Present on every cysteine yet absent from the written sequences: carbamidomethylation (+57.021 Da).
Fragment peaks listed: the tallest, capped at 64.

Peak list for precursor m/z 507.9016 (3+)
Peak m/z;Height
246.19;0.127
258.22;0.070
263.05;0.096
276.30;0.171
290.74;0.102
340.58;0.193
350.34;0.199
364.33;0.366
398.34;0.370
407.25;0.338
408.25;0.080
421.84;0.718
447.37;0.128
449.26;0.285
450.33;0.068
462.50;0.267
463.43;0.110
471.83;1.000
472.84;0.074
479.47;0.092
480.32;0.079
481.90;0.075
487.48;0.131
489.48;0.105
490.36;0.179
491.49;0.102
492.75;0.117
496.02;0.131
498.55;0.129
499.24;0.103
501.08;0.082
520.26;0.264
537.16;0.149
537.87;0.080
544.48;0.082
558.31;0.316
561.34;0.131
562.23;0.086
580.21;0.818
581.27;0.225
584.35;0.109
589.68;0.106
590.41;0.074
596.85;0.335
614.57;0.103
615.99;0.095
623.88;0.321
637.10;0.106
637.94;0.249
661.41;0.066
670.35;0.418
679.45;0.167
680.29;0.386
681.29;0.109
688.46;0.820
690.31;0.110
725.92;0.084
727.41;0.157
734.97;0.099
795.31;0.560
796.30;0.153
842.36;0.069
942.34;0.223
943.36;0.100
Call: PHTLMFDCIMEK, probability 0.99
Formula: C66H104N16O19S3
Mass error: +0.3 ppm
Share of listed intensity explained: 63%
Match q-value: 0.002
Measured neutral mass: 1520.683 Da
Peak annotations:
- y7²⁺, 471.83
- b11²⁺, 688.46
- b5, 580.21
- b7²⁺, 421.84
- y6, 795.31
- y5, 680.29
- y6²⁺, 398.34
- b6²⁺, 364.33
- y3, 407.25
- b10²⁺, 623.88
- b9²⁺, 558.31
- b4, 449.26
- y4, 520.26
- b5 iso1, 581.27
- y7, 942.34
- b11-H2O²⁺, 679.45
- b6, 727.41
- y6 iso1, 796.30
- y8²⁺, 537.16
- b8-H2O²⁺, 492.75
- y5 iso1, 681.29
- b5²⁺, 290.74
- y7 iso1, 943.36
- y3 iso1, 408.25
- y2-H2O, 258.22
- b7, 842.36
- b4 iso1, 450.33

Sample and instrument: Sample species: Magallana gigas. Experimental condition: material: gill mitochondria; extract: phosphoprotein-enriched mitochondrial proteins. Digested with trypsin. Fragments were measured at unit resolution, so match them within 0.5 m/z.